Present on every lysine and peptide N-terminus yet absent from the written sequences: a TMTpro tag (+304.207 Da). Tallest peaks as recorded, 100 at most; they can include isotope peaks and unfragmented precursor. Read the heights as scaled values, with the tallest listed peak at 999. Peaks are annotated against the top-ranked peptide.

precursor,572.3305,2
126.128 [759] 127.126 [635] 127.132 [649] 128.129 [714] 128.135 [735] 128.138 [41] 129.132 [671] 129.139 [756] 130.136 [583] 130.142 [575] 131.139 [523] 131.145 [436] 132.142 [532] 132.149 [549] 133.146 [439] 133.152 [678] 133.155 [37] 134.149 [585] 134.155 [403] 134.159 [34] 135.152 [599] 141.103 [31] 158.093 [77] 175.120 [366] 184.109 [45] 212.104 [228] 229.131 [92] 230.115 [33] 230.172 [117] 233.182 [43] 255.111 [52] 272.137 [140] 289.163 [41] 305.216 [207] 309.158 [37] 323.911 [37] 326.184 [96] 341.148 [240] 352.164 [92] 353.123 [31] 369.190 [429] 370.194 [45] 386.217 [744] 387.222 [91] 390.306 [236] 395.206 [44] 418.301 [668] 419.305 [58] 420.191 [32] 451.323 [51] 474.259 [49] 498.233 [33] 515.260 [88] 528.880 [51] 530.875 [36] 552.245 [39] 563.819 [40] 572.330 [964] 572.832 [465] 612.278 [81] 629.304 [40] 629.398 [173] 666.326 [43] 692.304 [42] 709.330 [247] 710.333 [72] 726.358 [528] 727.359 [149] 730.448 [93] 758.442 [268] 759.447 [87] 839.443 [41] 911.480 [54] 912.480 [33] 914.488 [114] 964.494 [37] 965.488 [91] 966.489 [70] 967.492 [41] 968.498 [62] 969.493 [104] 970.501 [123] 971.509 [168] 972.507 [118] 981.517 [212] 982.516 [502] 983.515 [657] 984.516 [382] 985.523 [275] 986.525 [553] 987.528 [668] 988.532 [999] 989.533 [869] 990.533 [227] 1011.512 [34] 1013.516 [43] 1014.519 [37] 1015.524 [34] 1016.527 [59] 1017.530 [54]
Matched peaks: tag reporter = 126.128, tag reporter = 127.126, tag reporter = 127.132, tag reporter = 128.129, tag reporter = 128.135, tag reporter = 128.138, tag reporter = 129.132, tag reporter = 129.139, tag reporter = 130.136, tag reporter = 130.142, tag reporter = 131.139, tag reporter = 131.145, tag reporter = 132.142, tag reporter = 132.149, tag reporter = 133.146, tag reporter = 133.152, tag reporter = 133.155, tag reporter = 134.149, tag reporter = 134.155, tag reporter = 134.159, tag reporter = 135.152, y1-17 = 158.093, y1 = 175.120, y2-17 = 272.137, y2 = 289.163, intact tag = 305.216, internal PNE = 341.148, y3-17 = 369.190, y3-17 13C = 370.194, y3 = 386.217, y3 13C = 387.222, a1 = 390.306, b1 = 418.301, b1 13C = 419.305, y4-17 = 498.233, y4 = 515.260, internal PNEPN = 552.245, precursor-17^2 = 563.819, precursor^2 = 572.330, precursor^2 13C = 572.832, y5-17 = 612.278, y5 = 629.304, b3 = 629.398, y6-17 = 709.330, y6-17 13C = 710.333, y6 = 726.358, y6 13C = 727.359, a4 = 730.448, b4 = 758.442, b4 13C = 759.447
Peptide: LPNEPNR
Assignment confidence: 0.99
Modified residues: only the fixed ones
Chemical formula: C43[13C]7H83N13[15N]2O15
Explained intensity: 69%
Cleavages seen: 6 of 6
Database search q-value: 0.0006
Protein match: Dipeptidyl peptidase 9 (Dpp9, Q8BVG4)
Residues: 792-798
Taxon: Mus musculus
Observed mass: 1142.646 Da
Order taken from the database: none

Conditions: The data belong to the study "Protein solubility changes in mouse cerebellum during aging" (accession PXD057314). The sample was sourced from Mus musculus. The protease here was trypsin. Mass spectrometer Orbitrap Exploris 480, fragmentation HCD.